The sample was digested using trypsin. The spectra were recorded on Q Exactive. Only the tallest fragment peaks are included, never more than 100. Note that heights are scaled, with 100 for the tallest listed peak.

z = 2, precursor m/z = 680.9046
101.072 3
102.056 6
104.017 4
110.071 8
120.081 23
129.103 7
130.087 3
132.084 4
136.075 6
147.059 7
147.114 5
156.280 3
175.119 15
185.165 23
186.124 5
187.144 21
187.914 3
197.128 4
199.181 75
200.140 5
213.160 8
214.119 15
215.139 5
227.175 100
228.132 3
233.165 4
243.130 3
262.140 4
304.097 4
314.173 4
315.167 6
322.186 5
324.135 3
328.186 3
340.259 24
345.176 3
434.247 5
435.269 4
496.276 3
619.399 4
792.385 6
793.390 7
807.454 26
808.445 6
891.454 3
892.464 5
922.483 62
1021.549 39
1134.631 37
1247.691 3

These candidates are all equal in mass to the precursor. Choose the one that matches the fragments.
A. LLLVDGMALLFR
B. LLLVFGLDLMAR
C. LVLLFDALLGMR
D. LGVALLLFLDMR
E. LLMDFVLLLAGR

The answer is A. The matched b and y ions number 10 for A, 6 for B, 3 for C, 1 for D and 3 for E.

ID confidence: very strong, 99%
Peak identities:
ion	m/z
y1 +R	175.119
y2 +F	322.186
y3 +L	435.269
y5 +AL	619.399
y7 +GM	807.454
y8 +D	922.483
y9 +V	1021.549
y10 +L	1134.631
b2 +LL	227.175
b3 +L	340.259
a2	199.181
int(LV-CO)	185.165
int(LV)	213.160
int(DGM)	304.097
int(LVD)	328.186
imm. F	120.081